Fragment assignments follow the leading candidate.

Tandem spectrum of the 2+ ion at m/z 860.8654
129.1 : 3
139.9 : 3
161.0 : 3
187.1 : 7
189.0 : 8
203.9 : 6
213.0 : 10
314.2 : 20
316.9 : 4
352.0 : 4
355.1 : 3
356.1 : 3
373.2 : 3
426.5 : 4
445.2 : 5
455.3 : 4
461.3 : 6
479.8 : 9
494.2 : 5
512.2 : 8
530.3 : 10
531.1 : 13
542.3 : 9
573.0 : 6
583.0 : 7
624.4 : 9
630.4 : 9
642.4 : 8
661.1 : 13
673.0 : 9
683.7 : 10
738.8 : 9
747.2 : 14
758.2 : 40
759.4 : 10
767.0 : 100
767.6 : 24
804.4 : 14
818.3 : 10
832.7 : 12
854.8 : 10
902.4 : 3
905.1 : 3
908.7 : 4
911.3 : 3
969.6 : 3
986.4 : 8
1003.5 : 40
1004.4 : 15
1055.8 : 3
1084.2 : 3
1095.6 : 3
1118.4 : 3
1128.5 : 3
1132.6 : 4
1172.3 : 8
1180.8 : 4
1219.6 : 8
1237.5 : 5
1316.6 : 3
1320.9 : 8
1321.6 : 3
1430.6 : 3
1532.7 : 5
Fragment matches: y1-H2O at 129.1 | a2 at 161.0 | y2-NH3 at 187.1 | b2 at 189.0 | a4 at 373.2 | y5 at 542.3 | y12++ at 661.1 | y14-H2O++ at 758.2 | y14++ at 767.0 | y15++ at 832.7 | b9 at 902.4 | y9-NH3 at 986.4 | y9 at 1003.5 | y9 M+1 at 1004.4 | y10 at 1132.6 | y11 at 1219.6 | b12 at 1316.6 | b13 at 1430.6 | y14 at 1532.7
Shortlist:
#1 GMPDTSEPSNYHNSGK (99%)
Modified residues: none
Molecular formula: C70H105N21O28S
Error: +0.2 ppm
Intensity explained: 47%
Backbone bonds with an ion: 10 of 15
Source protein: Rho GTPase-activating protein 32 (Arhgap32, Q811P8)
Taxon: Mus musculus

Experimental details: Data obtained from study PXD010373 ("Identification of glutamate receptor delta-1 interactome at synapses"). Origin (species): Mus musculus. Sample details: strain: Swiss; material: brain synaptic membrane fraction; time: postnatal day 15; extract: immunoprecipitation, on-bead tryptic digest. The protease here was trypsin. Fragmentation: HCD; instrument: Orbitrap Fusion Lumos. MS2 resolution: low (0.5 m/z tolerance).